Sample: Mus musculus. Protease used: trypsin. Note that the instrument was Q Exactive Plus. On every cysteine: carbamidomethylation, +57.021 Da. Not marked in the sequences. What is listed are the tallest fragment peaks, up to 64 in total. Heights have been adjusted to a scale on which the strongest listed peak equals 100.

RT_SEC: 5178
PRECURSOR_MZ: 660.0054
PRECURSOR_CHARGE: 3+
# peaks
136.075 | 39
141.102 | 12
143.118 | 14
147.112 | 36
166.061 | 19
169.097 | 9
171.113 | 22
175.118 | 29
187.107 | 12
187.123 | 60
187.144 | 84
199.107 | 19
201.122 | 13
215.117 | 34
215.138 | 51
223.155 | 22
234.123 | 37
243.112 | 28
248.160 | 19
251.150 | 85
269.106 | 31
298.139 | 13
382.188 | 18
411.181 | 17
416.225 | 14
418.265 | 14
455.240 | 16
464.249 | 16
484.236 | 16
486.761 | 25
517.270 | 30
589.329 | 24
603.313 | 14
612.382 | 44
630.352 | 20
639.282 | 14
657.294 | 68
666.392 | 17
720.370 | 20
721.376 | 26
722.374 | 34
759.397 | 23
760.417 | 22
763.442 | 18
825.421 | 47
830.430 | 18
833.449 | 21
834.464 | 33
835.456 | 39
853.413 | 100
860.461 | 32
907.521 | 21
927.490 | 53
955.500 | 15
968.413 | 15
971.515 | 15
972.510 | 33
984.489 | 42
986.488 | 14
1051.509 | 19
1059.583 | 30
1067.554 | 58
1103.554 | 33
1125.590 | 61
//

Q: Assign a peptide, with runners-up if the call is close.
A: RAGEQDPVPTPAELTSPGR
Match confidence: firm, 99%

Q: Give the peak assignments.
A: 853.41 b8; 657.29 b6; 1125.59 y11; 927.49 y9; 825.42 b16++; 215.12 y2-NH3; 722.37 b14-H2O++; 517.27 y5; 175.12 y1; 759.40 y7; 630.35 y6; 1051.51 b10; 830.43 y8; 455.24 y9-H2O++; 464.25 y9++; 639.28 b6-H2O; 416.23 y4; 298.14 int(PAE)

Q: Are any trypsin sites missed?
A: Missed cleavage count: 1; located after R1.

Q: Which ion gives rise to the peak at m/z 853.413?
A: Peak m/z 853.413 -> b8: the first 8 residues (RAGEQDPV), charge 1+.

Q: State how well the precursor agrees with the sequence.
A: By calculation the m/z is 660.0045, which means an error of +1.4 ppm.

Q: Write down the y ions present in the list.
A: y1, y4, y5, y6, y7, y8, y9 and y11.